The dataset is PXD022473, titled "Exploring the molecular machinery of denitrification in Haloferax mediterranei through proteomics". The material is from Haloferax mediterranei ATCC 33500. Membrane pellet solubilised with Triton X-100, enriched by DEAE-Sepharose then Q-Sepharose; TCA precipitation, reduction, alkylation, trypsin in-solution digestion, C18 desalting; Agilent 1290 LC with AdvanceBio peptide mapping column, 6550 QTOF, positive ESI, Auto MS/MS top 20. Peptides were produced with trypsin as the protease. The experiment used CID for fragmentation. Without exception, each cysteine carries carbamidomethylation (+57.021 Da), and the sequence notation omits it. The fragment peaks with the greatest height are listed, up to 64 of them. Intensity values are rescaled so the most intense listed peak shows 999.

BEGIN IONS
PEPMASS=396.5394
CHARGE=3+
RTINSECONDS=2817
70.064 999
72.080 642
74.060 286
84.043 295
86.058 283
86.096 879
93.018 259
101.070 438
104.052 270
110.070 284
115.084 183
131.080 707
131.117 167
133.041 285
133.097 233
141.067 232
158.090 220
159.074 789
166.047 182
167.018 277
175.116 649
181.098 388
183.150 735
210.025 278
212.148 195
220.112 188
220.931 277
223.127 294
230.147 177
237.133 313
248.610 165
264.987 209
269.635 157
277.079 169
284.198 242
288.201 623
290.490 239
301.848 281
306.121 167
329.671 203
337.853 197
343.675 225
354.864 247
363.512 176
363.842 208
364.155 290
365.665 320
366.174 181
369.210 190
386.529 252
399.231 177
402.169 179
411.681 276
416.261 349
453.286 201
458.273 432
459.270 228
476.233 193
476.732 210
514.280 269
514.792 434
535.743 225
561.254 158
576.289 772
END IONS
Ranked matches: not identified